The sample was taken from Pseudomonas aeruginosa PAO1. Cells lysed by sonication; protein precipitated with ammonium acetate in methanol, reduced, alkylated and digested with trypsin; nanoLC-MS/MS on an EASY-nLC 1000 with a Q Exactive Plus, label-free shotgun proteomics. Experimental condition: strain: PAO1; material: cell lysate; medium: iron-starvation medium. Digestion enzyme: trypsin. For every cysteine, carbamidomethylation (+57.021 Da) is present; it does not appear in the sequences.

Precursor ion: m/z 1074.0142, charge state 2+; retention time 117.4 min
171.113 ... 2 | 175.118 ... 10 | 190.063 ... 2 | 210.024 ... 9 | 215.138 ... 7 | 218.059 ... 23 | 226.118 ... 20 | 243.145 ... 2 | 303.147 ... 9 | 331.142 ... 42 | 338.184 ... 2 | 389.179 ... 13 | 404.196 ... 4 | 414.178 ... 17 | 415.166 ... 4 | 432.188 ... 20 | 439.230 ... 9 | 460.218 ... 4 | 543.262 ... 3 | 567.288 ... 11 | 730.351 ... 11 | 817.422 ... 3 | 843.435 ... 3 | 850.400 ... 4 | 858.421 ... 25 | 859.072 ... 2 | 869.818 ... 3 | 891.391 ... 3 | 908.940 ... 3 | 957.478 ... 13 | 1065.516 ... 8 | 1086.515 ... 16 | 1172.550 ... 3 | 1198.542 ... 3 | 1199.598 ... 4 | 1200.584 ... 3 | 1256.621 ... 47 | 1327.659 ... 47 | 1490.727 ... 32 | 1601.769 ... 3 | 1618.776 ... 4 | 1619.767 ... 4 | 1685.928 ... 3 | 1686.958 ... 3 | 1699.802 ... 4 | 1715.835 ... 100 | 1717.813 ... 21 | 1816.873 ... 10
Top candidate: CGLTPQYAGLENLYQTYR - 0.99
Calculated monoisotopic mass: 2146.0153 Da
Precursor error: -0.7 ppm
Intensity explained: 88%
Cleavages seen: 16 of 17
Protein's organism: Pseudomonas aeruginosa
Observed mass: 2146.014 Da
Explained peaks:
1715.835,y14+
1256.621,y10+
1327.659,y11+
331.142,b3+
1490.727,y12+
858.421,y14++
218.059,b2+
226.118,int(PQ)
432.188,b4+
414.178,b4-H2O+
1086.515,y8+
957.478,y7+
389.179,int(PQY)
730.351,y5+
567.288,y4+
175.118,y1+
1816.873,y15+
303.147,a3+
439.230,y3+
215.138,int(LT)
1619.767,y13+ M+1
460.218,int(PQYA)
1199.598,y9+
404.196,a4+
1618.776,y13+
843.435,y6+
1601.769,y13-NH3+
1172.550,b11-H2O+
891.391,b8+
908.940,y15++
190.063,a2+
338.184,y2+
171.113,int(GL)